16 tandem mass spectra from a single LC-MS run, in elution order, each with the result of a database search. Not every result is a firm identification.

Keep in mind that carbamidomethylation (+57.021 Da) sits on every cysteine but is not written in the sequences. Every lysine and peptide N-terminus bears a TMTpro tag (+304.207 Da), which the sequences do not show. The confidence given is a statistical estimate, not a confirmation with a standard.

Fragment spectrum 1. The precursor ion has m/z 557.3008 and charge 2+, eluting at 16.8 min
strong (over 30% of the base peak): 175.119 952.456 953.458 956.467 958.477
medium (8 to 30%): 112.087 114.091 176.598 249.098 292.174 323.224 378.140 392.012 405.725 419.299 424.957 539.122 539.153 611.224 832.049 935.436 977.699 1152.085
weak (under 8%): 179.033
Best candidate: unidentified

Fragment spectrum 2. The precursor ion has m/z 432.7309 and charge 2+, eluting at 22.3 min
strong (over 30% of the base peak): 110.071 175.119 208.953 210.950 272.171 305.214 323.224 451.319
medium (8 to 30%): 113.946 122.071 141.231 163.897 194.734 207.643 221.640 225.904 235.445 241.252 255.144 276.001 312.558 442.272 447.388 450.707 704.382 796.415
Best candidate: unknown

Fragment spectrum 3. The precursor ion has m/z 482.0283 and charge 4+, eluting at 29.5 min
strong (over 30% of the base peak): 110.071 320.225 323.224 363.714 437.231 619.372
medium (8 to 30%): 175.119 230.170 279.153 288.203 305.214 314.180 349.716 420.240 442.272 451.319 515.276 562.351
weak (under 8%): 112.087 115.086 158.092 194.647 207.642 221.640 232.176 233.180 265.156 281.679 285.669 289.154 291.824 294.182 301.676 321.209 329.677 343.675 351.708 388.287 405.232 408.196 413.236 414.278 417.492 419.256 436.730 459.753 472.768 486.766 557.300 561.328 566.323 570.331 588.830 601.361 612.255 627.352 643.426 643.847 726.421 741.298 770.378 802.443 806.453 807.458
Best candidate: no reliable match

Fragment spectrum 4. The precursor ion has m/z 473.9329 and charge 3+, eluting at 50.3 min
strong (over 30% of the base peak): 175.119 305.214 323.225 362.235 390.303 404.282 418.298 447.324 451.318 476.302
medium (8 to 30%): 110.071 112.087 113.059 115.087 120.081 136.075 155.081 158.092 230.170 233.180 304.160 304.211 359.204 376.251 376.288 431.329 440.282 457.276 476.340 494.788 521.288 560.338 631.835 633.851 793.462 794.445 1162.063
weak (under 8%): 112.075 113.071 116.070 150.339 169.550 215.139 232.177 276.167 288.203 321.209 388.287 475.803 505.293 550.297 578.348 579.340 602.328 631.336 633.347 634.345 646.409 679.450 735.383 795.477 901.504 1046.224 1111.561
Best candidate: unknown

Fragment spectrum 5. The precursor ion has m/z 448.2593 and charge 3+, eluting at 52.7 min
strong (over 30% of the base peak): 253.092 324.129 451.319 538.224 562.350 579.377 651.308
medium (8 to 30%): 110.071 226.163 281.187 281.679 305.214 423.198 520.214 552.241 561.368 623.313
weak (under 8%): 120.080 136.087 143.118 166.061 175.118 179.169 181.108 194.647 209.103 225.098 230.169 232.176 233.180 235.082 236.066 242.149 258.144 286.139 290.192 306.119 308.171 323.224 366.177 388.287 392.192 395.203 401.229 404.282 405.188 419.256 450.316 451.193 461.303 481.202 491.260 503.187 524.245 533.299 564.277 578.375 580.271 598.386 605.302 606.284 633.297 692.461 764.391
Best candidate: not identified

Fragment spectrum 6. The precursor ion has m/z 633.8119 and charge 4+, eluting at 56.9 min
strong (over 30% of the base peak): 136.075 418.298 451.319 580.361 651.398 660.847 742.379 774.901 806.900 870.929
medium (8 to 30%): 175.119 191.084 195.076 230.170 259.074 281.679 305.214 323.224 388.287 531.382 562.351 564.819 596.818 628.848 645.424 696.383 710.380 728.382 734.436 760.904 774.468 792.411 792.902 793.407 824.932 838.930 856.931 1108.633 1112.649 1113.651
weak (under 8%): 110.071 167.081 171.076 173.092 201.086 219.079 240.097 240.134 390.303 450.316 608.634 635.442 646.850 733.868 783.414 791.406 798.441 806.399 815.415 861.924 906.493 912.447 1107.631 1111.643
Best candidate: no peptide assigned

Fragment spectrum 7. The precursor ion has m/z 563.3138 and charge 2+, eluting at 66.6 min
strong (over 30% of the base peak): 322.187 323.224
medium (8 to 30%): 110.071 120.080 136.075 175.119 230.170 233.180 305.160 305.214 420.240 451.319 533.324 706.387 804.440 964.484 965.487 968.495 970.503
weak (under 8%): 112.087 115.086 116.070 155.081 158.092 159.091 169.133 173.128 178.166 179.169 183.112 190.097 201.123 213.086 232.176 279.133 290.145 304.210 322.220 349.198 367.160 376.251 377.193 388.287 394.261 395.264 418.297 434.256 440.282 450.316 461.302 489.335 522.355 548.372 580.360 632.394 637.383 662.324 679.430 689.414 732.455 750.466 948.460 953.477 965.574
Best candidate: DIVGDFR - 75%
Peak labels: 175.119 -> y1 | 322.187 -> y2 | 706.387 -> y6 | 420.240 -> b1 | 533.324 -> b2 | 632.394 -> b3 | 689.414 -> b4 | 804.440 -> b5 | 158.092 -> y1-NH3 | 305.160 -> y2-NH3 | 112.087 -> imm R-NH3 | 120.080 -> imm F | 305.214 -> whole tag

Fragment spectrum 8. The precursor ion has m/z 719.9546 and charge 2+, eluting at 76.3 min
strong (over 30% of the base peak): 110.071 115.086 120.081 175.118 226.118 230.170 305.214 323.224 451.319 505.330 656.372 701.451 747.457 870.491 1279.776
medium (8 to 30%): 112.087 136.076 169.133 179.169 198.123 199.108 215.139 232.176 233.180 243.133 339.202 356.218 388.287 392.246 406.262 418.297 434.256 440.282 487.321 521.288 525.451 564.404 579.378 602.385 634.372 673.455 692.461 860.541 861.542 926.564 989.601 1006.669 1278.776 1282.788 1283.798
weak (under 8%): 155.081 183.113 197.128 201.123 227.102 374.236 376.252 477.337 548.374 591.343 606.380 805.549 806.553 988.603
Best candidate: ESLLLQK - 80%
Peak labels: 451.319 -> y1 | 579.378 -> y2 | 692.461 -> y3 | 805.549 -> y4 | 434.256 -> b1 | 521.288 -> b2 | 634.372 -> b3 | 747.457 -> b4 | 860.541 -> b5 | 988.603 -> b6 | 406.262 -> a1 | 606.380 -> a3 | 305.214 -> whole tag

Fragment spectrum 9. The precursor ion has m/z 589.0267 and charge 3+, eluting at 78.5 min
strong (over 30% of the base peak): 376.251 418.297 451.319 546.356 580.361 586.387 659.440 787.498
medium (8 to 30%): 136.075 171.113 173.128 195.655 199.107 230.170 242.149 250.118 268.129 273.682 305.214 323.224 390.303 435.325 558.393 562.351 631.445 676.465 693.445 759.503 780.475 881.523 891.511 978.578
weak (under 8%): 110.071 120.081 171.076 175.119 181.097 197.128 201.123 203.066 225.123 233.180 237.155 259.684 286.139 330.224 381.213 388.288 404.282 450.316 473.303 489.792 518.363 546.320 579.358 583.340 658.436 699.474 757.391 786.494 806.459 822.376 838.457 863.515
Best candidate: IQLQPTSIEK - 99%
Peak labels: 451.319 -> y1 | 580.361 -> y2 | 693.445 -> y3 | 780.475 -> y4 | 881.523 -> y5 | 978.578 -> y6 | 489.792 -> y6²⁺ | 418.297 -> b1 | 546.356 -> b2 | 659.440 -> b3 | 787.498 -> b4 | 562.351 -> y2-H2O | 863.515 -> y5-H2O | 390.303 -> a1 | 518.363 -> a2 | 631.445 -> a3 | 759.503 -> a4 | 171.113 -> int PT-CO | 173.128 -> int SI-CO | 181.097 -> int PT-H2O | 199.107 -> int PT | 201.123 -> int SI | 242.149 -> int QL | 268.129 -> int PTS-H2O | 286.139 -> int PTS | 305.214 -> whole tag

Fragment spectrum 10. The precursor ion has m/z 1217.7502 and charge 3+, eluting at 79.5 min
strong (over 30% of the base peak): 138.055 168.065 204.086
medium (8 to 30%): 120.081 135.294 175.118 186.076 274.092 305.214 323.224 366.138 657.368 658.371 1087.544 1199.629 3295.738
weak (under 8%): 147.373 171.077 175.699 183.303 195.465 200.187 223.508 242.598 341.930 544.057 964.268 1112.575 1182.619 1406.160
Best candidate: no peptide assigned

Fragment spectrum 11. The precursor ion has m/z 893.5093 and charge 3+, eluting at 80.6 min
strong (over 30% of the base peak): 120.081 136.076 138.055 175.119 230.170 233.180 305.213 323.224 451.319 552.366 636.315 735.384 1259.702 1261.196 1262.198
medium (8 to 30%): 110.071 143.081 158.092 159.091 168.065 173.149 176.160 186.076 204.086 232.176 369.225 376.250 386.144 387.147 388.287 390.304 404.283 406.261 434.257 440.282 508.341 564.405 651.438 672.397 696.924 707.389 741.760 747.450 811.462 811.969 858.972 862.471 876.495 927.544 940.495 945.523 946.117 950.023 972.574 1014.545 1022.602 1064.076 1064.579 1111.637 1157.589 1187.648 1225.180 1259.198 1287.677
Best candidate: no peptide assigned

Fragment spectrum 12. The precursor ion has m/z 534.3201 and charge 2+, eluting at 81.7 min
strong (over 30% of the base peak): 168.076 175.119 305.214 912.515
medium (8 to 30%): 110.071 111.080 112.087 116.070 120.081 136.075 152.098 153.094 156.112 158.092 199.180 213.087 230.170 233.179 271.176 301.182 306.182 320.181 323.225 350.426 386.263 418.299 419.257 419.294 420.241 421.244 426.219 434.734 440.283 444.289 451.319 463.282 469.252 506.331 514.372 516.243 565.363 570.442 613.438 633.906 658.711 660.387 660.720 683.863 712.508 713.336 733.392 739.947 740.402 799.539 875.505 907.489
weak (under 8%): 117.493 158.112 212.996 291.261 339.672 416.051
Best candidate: not identified

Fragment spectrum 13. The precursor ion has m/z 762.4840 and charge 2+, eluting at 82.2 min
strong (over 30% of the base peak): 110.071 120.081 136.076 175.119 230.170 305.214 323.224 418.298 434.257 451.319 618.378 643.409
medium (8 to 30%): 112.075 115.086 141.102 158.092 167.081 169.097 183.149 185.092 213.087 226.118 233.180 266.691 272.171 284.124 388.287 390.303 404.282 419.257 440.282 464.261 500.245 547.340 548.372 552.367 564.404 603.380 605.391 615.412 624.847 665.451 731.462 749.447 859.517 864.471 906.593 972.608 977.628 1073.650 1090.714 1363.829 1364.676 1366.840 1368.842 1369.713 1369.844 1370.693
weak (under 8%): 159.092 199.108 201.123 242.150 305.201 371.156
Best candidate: ELALQITK - 85%; or ELALQTLK - 5%
Different peptides fit this precursor.
Peak labels, taking the likeliest candidate: 451.319 -> y1 | 552.367 -> y2 | 665.451 -> y3 | 906.593 -> y5 | 977.628 -> y6 | 1090.714 -> y7 | 434.257 -> b1 | 547.340 -> b2 | 618.378 -> b3 | 731.462 -> b4 | 859.517 -> b5 | 972.608 -> b6 | 1073.650 -> b7 | 305.214 -> whole tag

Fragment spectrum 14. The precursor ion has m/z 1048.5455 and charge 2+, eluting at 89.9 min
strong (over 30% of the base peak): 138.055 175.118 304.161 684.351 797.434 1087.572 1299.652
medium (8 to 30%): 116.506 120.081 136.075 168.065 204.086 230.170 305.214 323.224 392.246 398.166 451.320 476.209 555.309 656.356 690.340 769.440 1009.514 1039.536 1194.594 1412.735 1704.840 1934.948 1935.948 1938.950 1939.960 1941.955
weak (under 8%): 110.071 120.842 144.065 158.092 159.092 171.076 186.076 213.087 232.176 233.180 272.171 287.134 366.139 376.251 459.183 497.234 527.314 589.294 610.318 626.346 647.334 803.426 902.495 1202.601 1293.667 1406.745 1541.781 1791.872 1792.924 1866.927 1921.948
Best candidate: not identified

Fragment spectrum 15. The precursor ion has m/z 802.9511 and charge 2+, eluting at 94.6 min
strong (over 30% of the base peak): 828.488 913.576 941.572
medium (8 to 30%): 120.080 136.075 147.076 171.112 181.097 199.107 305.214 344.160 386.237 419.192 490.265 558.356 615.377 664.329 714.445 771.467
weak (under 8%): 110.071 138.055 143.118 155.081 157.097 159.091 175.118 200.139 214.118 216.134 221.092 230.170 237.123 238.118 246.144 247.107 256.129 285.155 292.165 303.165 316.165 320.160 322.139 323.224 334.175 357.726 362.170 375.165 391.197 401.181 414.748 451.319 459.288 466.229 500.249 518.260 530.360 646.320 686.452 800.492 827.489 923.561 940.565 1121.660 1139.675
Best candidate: not identified

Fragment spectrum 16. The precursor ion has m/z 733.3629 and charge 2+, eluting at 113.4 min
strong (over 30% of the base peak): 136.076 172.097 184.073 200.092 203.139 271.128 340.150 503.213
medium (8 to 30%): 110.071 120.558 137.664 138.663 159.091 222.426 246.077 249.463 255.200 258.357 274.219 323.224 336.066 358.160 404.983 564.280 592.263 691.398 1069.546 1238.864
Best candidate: unknown

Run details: Origin (species): Homo sapiens. Protease: trypsin. MS/MS on Orbitrap Exploris 480, fragmentation by HCD.